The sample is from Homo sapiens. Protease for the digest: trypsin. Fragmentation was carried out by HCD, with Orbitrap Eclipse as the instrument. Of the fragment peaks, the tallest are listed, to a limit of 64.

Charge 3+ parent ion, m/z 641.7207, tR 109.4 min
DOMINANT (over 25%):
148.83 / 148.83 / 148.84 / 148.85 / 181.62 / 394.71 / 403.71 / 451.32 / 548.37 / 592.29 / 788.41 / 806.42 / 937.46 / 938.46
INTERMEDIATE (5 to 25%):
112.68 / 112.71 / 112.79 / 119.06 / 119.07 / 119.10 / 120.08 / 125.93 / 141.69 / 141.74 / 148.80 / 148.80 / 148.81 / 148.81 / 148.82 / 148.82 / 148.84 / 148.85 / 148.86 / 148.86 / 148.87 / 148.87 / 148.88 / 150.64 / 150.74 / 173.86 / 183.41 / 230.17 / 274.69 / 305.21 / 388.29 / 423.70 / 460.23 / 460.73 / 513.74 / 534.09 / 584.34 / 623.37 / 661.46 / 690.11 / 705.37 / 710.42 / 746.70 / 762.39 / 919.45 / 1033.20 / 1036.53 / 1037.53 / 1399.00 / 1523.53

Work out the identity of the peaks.
451.32	y1 +K[+304.2071]
548.37	y2 +P
274.69	y2++
661.46	y3 +L
592.29	b3 +[+304.2071]-GDD
705.37	b4 +I
806.42	b5 +T
937.46	b6 +M
1036.53	b7 +V
788.41	b5-H2O
919.45	b6-H2O
305.21	tag ion
938.46	b6 iso1

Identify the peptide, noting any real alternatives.
[+304.2071]-GDDITMVLILPK[+304.2071]
How sure: 99%

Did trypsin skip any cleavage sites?
None present.

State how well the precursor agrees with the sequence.
Referenced to the computed m/z of 641.7209, the error is -0.3 ppm.

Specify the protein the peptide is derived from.
Antithrombin-III (SERPINC1, P01008), residues 308 to 319 (not unique: other genes encoding it, 1).

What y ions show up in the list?
y1, y2 and y3.